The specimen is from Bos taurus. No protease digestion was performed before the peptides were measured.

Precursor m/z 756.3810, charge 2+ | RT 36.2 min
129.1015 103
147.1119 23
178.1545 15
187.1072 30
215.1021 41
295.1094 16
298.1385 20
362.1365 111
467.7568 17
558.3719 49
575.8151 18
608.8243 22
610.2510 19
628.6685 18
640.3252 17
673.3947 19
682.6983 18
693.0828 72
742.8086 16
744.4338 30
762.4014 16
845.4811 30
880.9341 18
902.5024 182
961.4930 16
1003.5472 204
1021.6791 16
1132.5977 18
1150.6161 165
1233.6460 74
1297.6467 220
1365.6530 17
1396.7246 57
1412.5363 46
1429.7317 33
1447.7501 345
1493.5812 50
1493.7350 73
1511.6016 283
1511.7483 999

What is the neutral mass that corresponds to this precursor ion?
Take the m/z, subtract 1.00728, multiply what remains by 2, and you get 1510.747 Da.

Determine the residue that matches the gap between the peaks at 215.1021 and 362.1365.
Taking the difference yields 147.0344, in agreement with methionine (M) with oxidation, residue mass 147.0354.

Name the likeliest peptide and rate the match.
DVM[Oxidation]FTGTADGRVVK
Estimated probability: 0.99

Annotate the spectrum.
y1-H2O+ (129.1015), y1+ (147.1119), a2+ (187.1072), b2+ (215.1021), b3-CH4SO+ (298.1385), b3+ (362.1365), y5+ (558.3719), y11++ (575.8151), b5+ (610.2510), y12-H2O++ (640.3252), y6+ (673.3947), y7+ (744.4338), y8+ (845.4811), y9+ (902.5024), y10+ (1003.5472), y11-H2O+ (1132.5977), y11+ (1150.6161), y12+ (1297.6467), b13+ (1365.6530), y13+ (1396.7246), p+ (1511.7483)

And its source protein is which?
Adipocyte plasma membrane-associated protein (APMAP, Q3T0E5), residues 109 to 122.

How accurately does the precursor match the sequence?
Referenced to the computed m/z of 756.3798, the error is +1.6 ppm.

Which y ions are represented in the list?
y1, y5, y6, y7, y8, y9, y10, y11, y12 and y13.